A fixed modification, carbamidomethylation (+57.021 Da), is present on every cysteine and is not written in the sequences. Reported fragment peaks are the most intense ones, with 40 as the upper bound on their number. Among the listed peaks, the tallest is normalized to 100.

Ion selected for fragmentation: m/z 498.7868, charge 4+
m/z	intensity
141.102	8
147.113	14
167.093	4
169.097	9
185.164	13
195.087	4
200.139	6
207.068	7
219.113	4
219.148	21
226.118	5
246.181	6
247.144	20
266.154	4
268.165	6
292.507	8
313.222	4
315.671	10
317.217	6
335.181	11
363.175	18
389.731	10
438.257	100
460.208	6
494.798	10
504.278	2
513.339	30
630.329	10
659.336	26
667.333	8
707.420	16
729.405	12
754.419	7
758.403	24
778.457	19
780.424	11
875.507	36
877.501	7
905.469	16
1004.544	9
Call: AKLSSGDVFVIPAGHPVAVK, very strong
Molecular formula: C92H150N24O25
Error: -1.2 ppm
Intensity explained: 80%
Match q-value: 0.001
Precursor neutral mass: 1991.118 Da
Order not fixed by the main ion series: A1-K2, S4-D7, G14-H15, P16-V17
Interpreted peaks: 438.257 -> y9^2+, 875.507 -> y9, 513.339 -> y5, 659.336 -> b7, 758.403 -> b8, 219.148 -> internal VF-28, 247.144 -> internal VF, 778.457 -> y8, 363.175 -> internal PAGH, 707.420 -> y7, 905.469 -> b9, 147.113 -> y1, 389.731 -> y8^2+, 494.798 -> y10^2+, 1004.544 -> b10, 169.097 -> internal PA, 292.507 -> y9^3+, 141.102 -> internal PA-28, 268.165 -> internal PVA, 317.217 -> y3, 200.139 -> b2, 246.181 -> y2, 226.118 -> internal PAG, 195.087 -> internal GH, 313.222 -> b3, 167.093 -> internal GH-28

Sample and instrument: The proteins underwent trypsin digestion. Measured on Q Exactive HF (HCD).